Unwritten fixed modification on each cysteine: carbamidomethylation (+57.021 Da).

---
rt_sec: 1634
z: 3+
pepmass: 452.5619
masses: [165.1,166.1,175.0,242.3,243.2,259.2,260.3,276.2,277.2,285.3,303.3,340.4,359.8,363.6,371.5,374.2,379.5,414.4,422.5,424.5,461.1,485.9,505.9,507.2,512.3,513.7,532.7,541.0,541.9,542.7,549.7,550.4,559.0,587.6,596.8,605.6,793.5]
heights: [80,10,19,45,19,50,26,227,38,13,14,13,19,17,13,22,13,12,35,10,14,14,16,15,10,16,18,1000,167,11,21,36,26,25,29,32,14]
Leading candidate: M(ox)QSNKTFNLEK
P(correct): 0.20
Other possibilities: MKPGEEWHGKR via the M+1 peak 0.10
Assignments (first sequence): b2 or y2 (276.2); y9²⁺ or b9²⁺ (541.0)

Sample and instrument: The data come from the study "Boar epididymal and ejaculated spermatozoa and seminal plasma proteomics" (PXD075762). In terms of species, the sample is from Sus scrofa domesticus. Recorded for this sample: strain: Pietrain; material: epididymal spermatozoa; health: mature fertile; fraction: gel band 18; extract: SDS extraction, SDS-PAGE in-gel tryptic digest. Digestion: trypsin. Acquired on LTQ Orbitrap Velos with CID. Fragments were measured at unit resolution, so match them within 0.5 m/z.